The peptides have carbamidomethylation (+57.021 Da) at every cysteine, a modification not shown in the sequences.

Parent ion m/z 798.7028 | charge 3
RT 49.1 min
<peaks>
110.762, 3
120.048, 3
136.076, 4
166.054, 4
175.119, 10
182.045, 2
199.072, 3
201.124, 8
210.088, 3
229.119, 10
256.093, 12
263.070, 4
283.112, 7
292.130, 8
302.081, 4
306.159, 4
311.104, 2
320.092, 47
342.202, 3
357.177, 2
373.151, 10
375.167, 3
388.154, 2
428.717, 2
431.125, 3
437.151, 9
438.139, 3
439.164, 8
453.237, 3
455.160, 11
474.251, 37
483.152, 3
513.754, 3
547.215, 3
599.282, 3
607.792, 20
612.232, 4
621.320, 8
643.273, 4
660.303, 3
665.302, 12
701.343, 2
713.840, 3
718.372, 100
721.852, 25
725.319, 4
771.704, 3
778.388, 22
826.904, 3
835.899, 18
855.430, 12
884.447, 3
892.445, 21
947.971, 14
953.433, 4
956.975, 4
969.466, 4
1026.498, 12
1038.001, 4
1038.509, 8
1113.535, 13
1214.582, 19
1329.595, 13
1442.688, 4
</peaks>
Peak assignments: imm(Y) at 136.076; y1 at 175.119; y4-NH3++ at 229.119; b3-CH4SO at 256.093; internal DM(+15.99) at 263.070; internal YQ at 292.130; b3-H2O at 302.081; y2 at 306.159; b3 at 320.092; internal LDI at 342.202; internal QLD at 357.177; internal M(+15.99)YQ at 439.164; a4 at 455.160; y4 at 474.251; b4 at 483.152; y9++ at 513.754; b5-CH4SO at 547.215; y11-NH3++ at 599.282; y11++ at 607.792; y5 at 621.320; b6-CH4SO at 660.303; y12++ at 665.302; y6-NH3 at 701.343; y6 at 718.372; y13++ at 721.852; y14++ at 778.388; y15-H2O++ at 826.904; y15++ at 835.899; y7 at 855.430; y16++ at 892.445; y17-NH3++ at 947.971; y8 at 969.466; y9 at 1026.498; y18++ at 1038.001; y18++ M+1 at 1038.509; y10 at 1113.535; y11 at 1214.582; y12 at 1329.595; y13 at 1442.688
Peptide call: GDM(+15.99)YQLDILDTSGNHPFPAMR
Confidence: high
Mods: oxidation on M3 | Theoretical neutral mass: 2393.0780 Da | Precursor error: +3.6 ppm | Matched intensity: 84% | Organism: Homo sapiens

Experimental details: Sample organism: Homo sapiens. Protease used: trypsin. The experiment used HCD for fragmentation.